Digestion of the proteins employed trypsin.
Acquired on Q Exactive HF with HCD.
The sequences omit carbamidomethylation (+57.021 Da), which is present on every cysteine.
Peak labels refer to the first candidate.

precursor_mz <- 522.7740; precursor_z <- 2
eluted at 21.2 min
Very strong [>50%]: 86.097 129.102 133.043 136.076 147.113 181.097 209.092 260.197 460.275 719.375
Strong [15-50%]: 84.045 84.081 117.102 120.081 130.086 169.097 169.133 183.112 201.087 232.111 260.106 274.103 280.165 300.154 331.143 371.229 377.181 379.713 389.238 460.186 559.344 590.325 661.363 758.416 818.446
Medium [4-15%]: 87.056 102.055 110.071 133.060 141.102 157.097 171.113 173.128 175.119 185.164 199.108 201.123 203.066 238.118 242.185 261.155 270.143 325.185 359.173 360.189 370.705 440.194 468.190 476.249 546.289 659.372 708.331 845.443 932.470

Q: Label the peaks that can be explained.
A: 147.11 -> y1+ +K | 260.20 -> y2+ +L | 389.24 -> y3+ +E | 460.28 -> y4+ +A | 559.34 -> y5+ +V | 719.38 -> y6+ +C | 360.19 -> y6++ | 818.45 -> y7+ +V | 129.10 -> y1-H2O+ | 130.09 -> y1-NH3+ | 242.19 -> y2-H2O+ | 371.23 -> y3-H2O+ | 209.09 -> b2-H2O+ | 468.19 -> b4-H2O+ | 102.06 -> a1+ | 199.11 -> a2+ | 171.11 -> VA internal | 201.09 -> AE internal | 232.11 -> VC-CO internal | 260.11 -> VC internal | 300.15 -> VAE internal | 331.14 -> CVA internal | 359.17 -> VCV internal | 460.19 -> CVAE internal | 84.05 -> imm E-H2O | 84.08 -> imm K-NH3 | 86.10 -> imm L/I | 133.04 -> imm C(cam)

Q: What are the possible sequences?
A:
- EPVCVAELK, probability 0.99

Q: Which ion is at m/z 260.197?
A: The peak at m/z 260.197 comes from y2+, that is, the last 2 residues (LK), charge 1+.

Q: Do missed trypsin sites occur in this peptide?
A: No.